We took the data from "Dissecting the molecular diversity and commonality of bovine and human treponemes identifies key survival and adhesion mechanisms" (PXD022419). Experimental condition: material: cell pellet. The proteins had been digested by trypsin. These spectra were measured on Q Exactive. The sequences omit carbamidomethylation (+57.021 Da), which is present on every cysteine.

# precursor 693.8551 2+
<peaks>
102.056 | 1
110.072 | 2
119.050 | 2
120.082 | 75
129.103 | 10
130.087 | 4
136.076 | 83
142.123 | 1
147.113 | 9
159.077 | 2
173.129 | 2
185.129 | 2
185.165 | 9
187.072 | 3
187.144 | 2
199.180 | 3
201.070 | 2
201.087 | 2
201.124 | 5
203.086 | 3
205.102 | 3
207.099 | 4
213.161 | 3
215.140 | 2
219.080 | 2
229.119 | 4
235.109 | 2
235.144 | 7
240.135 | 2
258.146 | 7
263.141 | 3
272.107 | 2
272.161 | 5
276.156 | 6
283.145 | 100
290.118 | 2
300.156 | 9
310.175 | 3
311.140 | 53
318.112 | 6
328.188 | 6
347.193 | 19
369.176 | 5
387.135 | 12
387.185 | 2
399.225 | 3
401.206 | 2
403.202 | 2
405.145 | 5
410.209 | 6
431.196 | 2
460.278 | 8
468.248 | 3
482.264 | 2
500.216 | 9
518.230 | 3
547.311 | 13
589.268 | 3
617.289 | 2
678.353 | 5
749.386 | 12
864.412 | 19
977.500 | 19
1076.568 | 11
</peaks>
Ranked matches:
1. FYVIDAMSIAEK	high, 99%
Modifications: none | Chemical formula: C64H99N13O19S | Observed mass: 1385.696 Da | Residues whose order the peaks leave open: F1-Y2
Peak labels:
ion	m/z
immonium E	102.056
immonium F	120.082
y(1)-H2O	129.103
y(1)-NH3	130.087
immonium Y	136.076
y(1)	147.113
DA-CO internal	159.077
SI-CO internal	173.129
IA internal	185.129
VI-CO internal	185.165
DA internal	187.072
MS-H2O internal	201.070
AE internal	201.087
SI internal	201.124
AM internal	203.086
VI internal	213.161
MS internal	219.080
ID internal	229.119
YV-CO internal	235.144
y(2)-H2O	258.146
YV internal	263.141
AMS-H2O internal	272.107
SIA internal	272.161
y(2)	276.156
a(2)	283.145
AMS internal	290.118
IDA internal	300.156
b(2)	311.140
DAM internal	318.112
VID internal	328.188
y(3)	347.193
VIDA internal	399.225
SIAE internal	401.206
AMSI internal	403.202
DAMS internal	405.145
b(3)	410.209
IDAM internal	431.196
y(4)	460.278
y(5)	547.311
y(6)	678.353
y(7)	749.386
y(8)	864.412
y(9)	977.500
y(10)	1076.568